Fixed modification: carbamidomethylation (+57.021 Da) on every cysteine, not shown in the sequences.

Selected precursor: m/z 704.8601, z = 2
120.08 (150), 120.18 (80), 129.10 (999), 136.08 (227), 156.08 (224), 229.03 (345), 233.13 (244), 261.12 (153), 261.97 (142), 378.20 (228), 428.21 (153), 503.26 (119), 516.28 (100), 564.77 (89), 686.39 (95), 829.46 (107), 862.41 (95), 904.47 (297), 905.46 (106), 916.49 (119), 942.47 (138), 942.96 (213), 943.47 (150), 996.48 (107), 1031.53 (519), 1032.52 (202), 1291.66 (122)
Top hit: KKMDVGGLSDPYV
Match confidence: 0.90
Next best: nothing close
Formula: C62H101N15O20S
Precursor error: -0.8 ppm
Intensity explained: 26%
Bond coverage: 5 of 12
Measured neutral mass: 1407.706 Da
Order not fixed by the main ion series: K1-D4, V5-L8, P11-Y12
Ion assignments: 1031.53 is b10, 378.20 is y3, 136.08 is imm Y, 1291.66 is b12, 916.49 is b9, 503.26 is b4, 829.46 is b8

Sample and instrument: Source organism: Homo sapiens. The sample: material: frontal cortex; clinical group: Alzheimer's disease. Peptides were produced with Lys-N as the protease. Acquisition: HCD on Orbitrap Eclipse.